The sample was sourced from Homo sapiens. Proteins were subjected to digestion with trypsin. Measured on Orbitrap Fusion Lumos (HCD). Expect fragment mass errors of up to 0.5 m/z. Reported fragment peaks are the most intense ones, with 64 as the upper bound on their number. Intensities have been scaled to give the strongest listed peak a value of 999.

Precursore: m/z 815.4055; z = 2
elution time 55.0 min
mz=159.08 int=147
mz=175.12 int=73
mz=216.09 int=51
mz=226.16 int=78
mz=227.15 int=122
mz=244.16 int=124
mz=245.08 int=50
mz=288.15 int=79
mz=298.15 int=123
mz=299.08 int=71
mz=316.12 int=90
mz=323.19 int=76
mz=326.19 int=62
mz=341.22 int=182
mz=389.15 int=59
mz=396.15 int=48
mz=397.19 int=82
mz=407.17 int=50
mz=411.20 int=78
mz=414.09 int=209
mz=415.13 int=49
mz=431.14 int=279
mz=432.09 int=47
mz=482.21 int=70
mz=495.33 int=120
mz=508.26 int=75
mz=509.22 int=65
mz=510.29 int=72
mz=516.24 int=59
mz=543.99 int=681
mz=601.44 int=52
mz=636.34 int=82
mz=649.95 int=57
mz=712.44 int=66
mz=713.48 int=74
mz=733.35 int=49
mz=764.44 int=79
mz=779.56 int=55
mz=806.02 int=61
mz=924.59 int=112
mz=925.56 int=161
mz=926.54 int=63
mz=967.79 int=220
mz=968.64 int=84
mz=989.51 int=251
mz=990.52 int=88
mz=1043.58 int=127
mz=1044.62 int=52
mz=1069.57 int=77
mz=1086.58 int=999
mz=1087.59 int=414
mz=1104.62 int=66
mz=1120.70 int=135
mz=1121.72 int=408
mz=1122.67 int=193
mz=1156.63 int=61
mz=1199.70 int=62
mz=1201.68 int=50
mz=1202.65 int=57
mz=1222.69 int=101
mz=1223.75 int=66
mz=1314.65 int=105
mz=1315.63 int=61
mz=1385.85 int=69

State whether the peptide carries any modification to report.
Negative.

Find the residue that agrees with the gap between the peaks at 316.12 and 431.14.
A residue mass of 115.03, that of aspartate (D), matches the observed gap of 115.02.

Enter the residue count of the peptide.
The peptide is 13 residues long.

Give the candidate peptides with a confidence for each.
WEDLPPQAQNYIR
ID confidence: 0.99
Not ruled out: n/a

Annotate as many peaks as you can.
- y1, 175.12
- b2-H2O, 298.15
- b2, 316.12
- b3-NH3, 414.09
- b3-NH3 13C, 415.13
- b3, 431.14
- b3 13C, 432.09
- y8^2, 495.33
- a4, 516.24
- y9^2, 543.99
- y6, 764.44
- y8, 989.51
- y8 13C, 990.52
- y9-NH3, 1069.57
- y9, 1086.58
- y9 13C, 1087.59
- y10, 1199.70
- y11, 1314.65
- y11 13C, 1315.63

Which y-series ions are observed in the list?
y1, y6, y8, y9, y10 and y11.

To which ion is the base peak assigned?
m/z 1086.58, ion y9, the last 9 residues (PPQAQNYIR), charge 1+.